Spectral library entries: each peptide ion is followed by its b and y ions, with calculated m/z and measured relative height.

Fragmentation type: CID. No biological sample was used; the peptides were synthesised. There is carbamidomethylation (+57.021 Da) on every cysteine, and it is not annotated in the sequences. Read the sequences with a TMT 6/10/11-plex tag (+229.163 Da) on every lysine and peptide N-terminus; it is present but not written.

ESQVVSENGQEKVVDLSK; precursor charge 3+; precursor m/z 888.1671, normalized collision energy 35
359.21	80 "b1",
376.28	100 "y1",
445.28	10 "y6^2+",
446.24	50 "b2",
463.31	130 "y2",
574.30	200 "b3",
576.39	679 "y3",
623.91	150 "y7^2+",
673.37	240 "b4",
688.43	40 "y8^2+",
691.42	200 "y4",
752.46	20 "y9^2+",
772.44	240 "b5",
780.97	70 "y10^2+",
790.49	210 "y5",
837.99	150 "y11^2+",
859.47	70 "b6",
887.47	40 "b12^2+",
889.56	40 "y6",
902.51	50 "y12^2+",
937.01	200 "b13^2+",
946.03	190 "y13^2+",
986.54	160 "b14^2+",
988.51	120 "b7",
995.56	180 "y14^2+",
1044.05	739 "b15^2+",
1045.10	999 "y15^2+",
1100.60	190 "b16^2+",
1102.56	70 "b8",
1109.13	40 "y16^2+",
1144.11	70 "b17^2+",
1152.64	270 "y17^2+",
1159.58	30 "b9",
1246.81	70 "y7",
1287.64	40 "b10",
1375.86	20 "y8",
1416.68	80 "b11"

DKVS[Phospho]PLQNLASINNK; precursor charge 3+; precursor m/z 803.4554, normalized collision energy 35
245.66	33 "y2^2+",
345.20	165 "b1",
351.73	66 "b2^2+",
359.23	22 "y4^2+",
376.28	274 "y1",
401.27	44 "b3^2+",
402.74	11 "y5^2+",
438.26	11 "y6^2+",
484.76	66 "b4^2+",
490.32	230 "y2",
533.29	22 "b5^2+",
551.82	33 "y8^2+",
589.83	132 "b6^2+",
604.36	944 "y3",
615.85	143 "y9^2+",
653.86	263 "b7^2+",
672.40	66 "y10^2+",
702.46	132 "b2",
710.88	373 "b8^2+",
717.45	373 "y4",
720.92	198 "y11^2+",
767.43	999 "b9^2+",
804.48	22 "y5",
846.46	110 "b11^2+",
853.96	176 "y13^2+",
875.51	659 "y6",
903.00	176 "b12^2+",
960.02	88 "b13^2+",
968.52	121 "b4",
988.60	208 "y7",
1017.05	99 "b14^2+",
1032.58	198 "y14^2+",
1065.57	22 "b5",
1102.64	263 "y8",
1178.66	33 "b6",
1230.70	143 "y9",
1306.72	22 "b7",
1420.76	11 "b8",
1440.84	263 "y11"

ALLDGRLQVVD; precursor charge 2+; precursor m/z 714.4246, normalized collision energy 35
301.21	110 "b1",
414.29	120 "b2",
428.27	50 "b6^2+",
484.81	30 "b7^2+",
527.38	110 "b3",
548.84	320 "b8^2+",
598.37	539 "b9^2+",
642.40	999 "b4",
647.91	949 "b10^2+",
699.42	30 "b5",
786.45	949 "y7",
855.52	20 "b6",
901.47	100 "y8",
968.61	10 "b7",
1014.56	110 "y9",
1096.67	20 "b8",
1127.64	110 "y10",
1195.74	30 "b9"

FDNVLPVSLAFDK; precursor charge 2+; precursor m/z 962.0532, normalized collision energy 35
376.28	350 "y1",
377.24	60 "b1",
491.30	80 "y2",
492.27	360 "b2",
606.31	220 "b3",
638.37	100 "y3",
705.38	470 "b4",
709.41	140 "y4",
818.46	859 "b5",
822.49	70 "y5",
909.52	170 "y6",
915.51	30 "b6",
1008.59	30 "y7",
1014.58	110 "b7",
1101.61	40 "b8",
1105.65	999 "y8",
1214.70	50 "b9",
1218.73	320 "y9",
1285.74	80 "b10",
1317.80	70 "y10",
1431.84	300 "y11",
1432.80	160 "b11",
1546.87	80 "y12",
1547.83	390 "b12"

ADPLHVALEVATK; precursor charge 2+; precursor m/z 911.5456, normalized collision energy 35
301.21	50 "b1",
376.28	110 "y1",
416.23	849 "b2",
431.75	10 "b6^2+",
467.27	10 "b7^2+",
477.32	150 "y2",
513.29	30 "b3",
523.81	10 "b8^2+",
530.33	10 "y8^2+",
548.36	190 "y3",
588.33	30 "b9^2+",
598.86	70 "y9^2+",
626.37	120 "b4",
637.87	20 "b10^2+",
647.43	210 "y4",
673.39	20 "b11^2+",
703.93	60 "y11^2+",
761.45	50 "y12^2+",
763.43	260 "b5",
776.47	160 "y5",
862.50	270 "b6",
889.56	200 "y6",
933.54	120 "b7",
960.59	470 "y7",
1046.62	110 "b8",
1059.66	240 "y8",
1175.66	160 "b9",
1196.72	170 "y9",
1274.73	130 "b10",
1309.80	20 "y10",
1345.77	100 "b11",
1406.86	999 "y11",
1446.82	30 "b12",
1521.88	30 "y12"

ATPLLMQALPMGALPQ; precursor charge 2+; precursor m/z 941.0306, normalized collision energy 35
357.21	90 "y3",
402.26	10 "b2",
612.39	10 "b4",
713.37	679 "y7",
725.48	40 "b5",
826.45	70 "y8",
856.52	40 "b6",
897.49	30 "y9",
984.57	40 "b7",
1025.54	30 "y10",
1055.61	70 "b8",
1156.59	20 "y11",
1168.70	999 "b9",
1396.79	30 "b11",
1479.81	10 "y14",
1524.85	90 "b13",
1637.93	549 "b14"

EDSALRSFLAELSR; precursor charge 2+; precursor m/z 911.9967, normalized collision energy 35
359.21	40 "b1",
375.24	120 "y3",
474.24	220 "b2",
504.28	30 "y4",
561.27	30 "b3",
568.30	10 "b8^2+",
575.31	40 "y5",
624.84	10 "b9^2+",
632.31	60 "b4",
660.36	40 "b10^2+",
675.38	999 "y12^2+",
688.40	40 "y6",
724.88	180 "b11^2+",
732.89	370 "y13^2+",
745.39	50 "b5",
781.42	100 "b12^2+",
824.94	140 "b13^2+",
835.47	70 "y7",
901.49	30 "b6",
922.50	140 "y8",
988.53	10 "b7",
1078.60	10 "y9",
1135.59	10 "b8",
1191.68	10 "y10",
1248.68	20 "b9",
1262.72	10 "y11",
1319.72	30 "b10",
1349.75	90 "y12",
1448.76	150 "b11",
1464.78	20 "y13",
1561.84	20 "b12",
1648.87	50 "b13"

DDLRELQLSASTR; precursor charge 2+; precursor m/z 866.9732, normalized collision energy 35
345.20	60 "b1",
363.20	10 "y3",
434.24	10 "y4",
460.22	170 "b2",
521.27	30 "y5",
573.31	10 "b3",
580.82	20 "y10^2+",
606.84	10 "b8^2+",
634.35	30 "y6",
637.36	999 "y11^2+",
650.36	20 "b9^2+",
685.88	70 "b10^2+",
694.88	579 "y12^2+",
729.41	50 "b4",
762.41	30 "y7",
779.92	70 "b12^2+",
875.49	50 "y8",
1004.54	60 "y9",
1099.59	20 "b7",
1212.68	10 "b8",
1273.72	90 "y11",
1370.75	10 "b10",
1388.75	30 "y12",
1558.83	20 "b12"

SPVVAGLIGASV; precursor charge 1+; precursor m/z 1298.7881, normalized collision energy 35
513.32	120 "b3",
612.39	250 "b4",
683.43	300 "b5",
740.45	330 "b6",
853.53	829 "b7",
966.62	999 "b8",
982.59	70 "y11",
1023.64	450 "b9",
1094.68	759 "b10",
1181.71	430 "b11"

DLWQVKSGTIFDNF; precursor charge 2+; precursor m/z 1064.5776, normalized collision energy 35
345.20	40 "b1",
458.28	50 "b2",
644.36	60 "b3",
658.39	40 "b7^2+",
686.90	50 "b8^2+",
737.43	170 "b9^2+",
772.42	120 "b4",
793.97	130 "b10^2+",
867.50	140 "b11^2+",
871.49	90 "b5",
900.41	30 "y8",
925.02	999 "b12^2+",
982.04	480 "b13^2+",
1228.75	80 "b6",
1257.67	90 "y9",
1315.78	30 "b7",
1356.74	40 "y10",
1473.85	20 "b9",
1484.79	20 "y11",
1586.93	20 "b10",
1670.87	20 "y12",
1783.96	20 "y13"